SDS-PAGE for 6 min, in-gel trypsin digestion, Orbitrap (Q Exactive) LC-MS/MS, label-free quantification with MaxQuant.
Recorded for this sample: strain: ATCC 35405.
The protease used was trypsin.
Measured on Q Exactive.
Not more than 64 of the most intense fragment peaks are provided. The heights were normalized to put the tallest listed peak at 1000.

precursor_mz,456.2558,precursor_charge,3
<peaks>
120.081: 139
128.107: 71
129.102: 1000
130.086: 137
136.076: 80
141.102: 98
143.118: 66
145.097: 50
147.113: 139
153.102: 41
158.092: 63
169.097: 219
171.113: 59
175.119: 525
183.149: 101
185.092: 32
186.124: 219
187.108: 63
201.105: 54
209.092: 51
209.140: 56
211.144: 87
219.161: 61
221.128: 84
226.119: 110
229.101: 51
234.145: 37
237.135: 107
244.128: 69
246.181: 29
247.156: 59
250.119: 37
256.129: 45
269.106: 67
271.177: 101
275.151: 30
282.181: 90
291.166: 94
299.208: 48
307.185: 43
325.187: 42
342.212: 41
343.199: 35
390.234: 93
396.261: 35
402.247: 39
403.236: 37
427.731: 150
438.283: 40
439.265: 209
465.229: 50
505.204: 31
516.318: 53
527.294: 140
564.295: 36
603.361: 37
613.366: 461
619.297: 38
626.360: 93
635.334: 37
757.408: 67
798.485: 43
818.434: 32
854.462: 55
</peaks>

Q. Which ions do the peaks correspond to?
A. 147.113: y1 +K, 234.145: y2 +S, 291.166: y3 +G, 390.234: y4 +V, 527.294: y5 +H, 626.360: y6 +V, 757.408: y7 +M, 854.462: y8 +P, 427.731: y8(2+), 343.199: b3 +VDK, 129.102: y1-H2O, 130.086: y1-NH3, 325.187: b3-H2O, 187.108: a2

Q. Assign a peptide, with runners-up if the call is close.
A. VDKVAPMVHVGSK (99%)

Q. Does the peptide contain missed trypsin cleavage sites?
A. 1, C-terminal to K3.

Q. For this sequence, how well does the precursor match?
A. Using the theoretical m/z of 456.2552, one obtains an error of +1.3 ppm.

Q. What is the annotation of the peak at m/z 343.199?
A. That's b3 at m/z 343.199, in other words the first 3 residues (VDK), charge 1+.